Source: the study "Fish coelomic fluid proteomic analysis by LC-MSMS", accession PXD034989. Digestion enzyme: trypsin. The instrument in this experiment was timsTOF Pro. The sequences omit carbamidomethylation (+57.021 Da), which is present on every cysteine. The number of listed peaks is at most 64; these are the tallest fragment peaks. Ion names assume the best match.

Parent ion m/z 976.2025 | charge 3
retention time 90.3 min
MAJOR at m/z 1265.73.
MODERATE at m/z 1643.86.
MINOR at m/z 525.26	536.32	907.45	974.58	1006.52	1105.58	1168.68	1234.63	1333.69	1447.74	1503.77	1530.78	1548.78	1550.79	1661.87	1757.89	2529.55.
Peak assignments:
mz,ion
974.58,y10
536.32,y11²⁺
1168.68,y12
1265.73,y13
907.45,b9
1006.52,b10
1105.58,b11
1234.63,b12
1333.69,b13
1447.74,b14
1548.78,b15
1661.87,b16
1530.78,b15-H2O
1643.86,b16-H2O
Proposed sequence: YSGTSVQALVVEVNTIPPPPPVAAPGPLR - very likely, 90%
Formula: C134H216N34O39; Calculated mass: 2925.5964 Da; Error: -3.7 ppm; Share of listed intensity explained: 96%; Backbone bonds with an ion: 11 of 28; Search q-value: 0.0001; Observed mass: 2925.586 Da; Order taken from the database: Y1-L9, P20-R29